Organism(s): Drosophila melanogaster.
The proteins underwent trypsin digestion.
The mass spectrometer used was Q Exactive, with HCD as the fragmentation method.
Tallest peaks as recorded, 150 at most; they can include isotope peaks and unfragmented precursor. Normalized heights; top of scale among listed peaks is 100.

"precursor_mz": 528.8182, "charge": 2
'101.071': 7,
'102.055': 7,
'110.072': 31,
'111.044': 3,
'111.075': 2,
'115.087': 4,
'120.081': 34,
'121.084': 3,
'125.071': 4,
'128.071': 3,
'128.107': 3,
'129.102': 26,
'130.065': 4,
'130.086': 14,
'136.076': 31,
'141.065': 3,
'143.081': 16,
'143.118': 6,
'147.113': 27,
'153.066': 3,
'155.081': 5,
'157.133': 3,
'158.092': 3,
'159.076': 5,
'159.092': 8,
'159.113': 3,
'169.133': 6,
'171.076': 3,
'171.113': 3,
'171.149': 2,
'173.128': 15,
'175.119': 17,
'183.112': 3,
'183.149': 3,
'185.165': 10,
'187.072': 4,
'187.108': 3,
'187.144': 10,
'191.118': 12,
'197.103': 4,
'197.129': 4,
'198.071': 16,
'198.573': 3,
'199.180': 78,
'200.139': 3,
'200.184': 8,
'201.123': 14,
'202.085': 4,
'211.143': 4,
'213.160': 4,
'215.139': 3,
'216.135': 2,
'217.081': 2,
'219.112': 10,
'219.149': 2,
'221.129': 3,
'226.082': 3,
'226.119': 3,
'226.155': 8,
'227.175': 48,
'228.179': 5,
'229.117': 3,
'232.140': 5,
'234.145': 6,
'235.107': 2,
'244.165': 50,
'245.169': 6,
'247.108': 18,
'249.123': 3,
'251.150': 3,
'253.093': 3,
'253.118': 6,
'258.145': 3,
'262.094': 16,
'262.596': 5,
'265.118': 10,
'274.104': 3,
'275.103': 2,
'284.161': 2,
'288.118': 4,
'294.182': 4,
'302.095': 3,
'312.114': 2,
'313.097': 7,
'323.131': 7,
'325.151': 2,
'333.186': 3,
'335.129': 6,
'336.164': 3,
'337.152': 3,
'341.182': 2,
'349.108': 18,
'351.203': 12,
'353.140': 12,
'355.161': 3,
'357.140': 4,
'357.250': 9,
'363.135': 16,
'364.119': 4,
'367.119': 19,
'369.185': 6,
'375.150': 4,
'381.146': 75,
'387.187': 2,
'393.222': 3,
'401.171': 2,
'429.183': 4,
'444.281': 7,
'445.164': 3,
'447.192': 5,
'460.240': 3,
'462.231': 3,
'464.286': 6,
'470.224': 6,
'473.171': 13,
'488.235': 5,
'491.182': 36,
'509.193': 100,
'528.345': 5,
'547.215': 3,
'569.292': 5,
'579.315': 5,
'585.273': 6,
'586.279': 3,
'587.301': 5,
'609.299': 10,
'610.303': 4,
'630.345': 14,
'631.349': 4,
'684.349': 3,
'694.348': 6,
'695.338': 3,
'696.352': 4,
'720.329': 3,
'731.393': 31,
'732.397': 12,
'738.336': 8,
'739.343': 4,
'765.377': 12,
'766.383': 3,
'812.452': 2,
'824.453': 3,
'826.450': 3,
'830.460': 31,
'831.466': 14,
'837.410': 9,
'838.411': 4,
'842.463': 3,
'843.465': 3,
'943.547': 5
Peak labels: [(147.113, "y(1)"), (244.165, "y(2)"), (357.250, "y(3)"), (444.281, "y(4)"), (630.345, "y(6)"), (731.393, "y(7)"), (830.460, "y(8)"), (943.547, "y(9)"), (227.175, "b(2)"), (129.102, "y(1)-H2O"), (130.086, "y(1)-NH3"), (226.155, "y(2)-H2O"), (812.452, "y(8)-H2O"), (199.180, "a(2)"), (258.145, "int VTG"), (274.104, "int GES"), (288.118, "int TGE"), (375.150, "int TGES"), (387.187, "int VTGE"), (102.055, "E immonium"), (200.184, "a(2) M+1"), (228.179, "b(2) M+1"), (245.169, "y(2) M+1"), (631.349, "y(6) M+1"), (732.397, "y(7) M+1"), (831.466, "y(8) M+1")]
Peptide call: LLVTGESLPK, probability 99%
Chemical formula: C48H85N11O15
Error: -0.8 ppm
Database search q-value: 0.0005
Source protein: Gastrulation defective protein 1 homolog (CG5543, Q9W1J3)
Residues: 438-447
Species: Drosophila melanogaster
Neutral mass: 1055.622 Da
Order taken from the database: G5-E6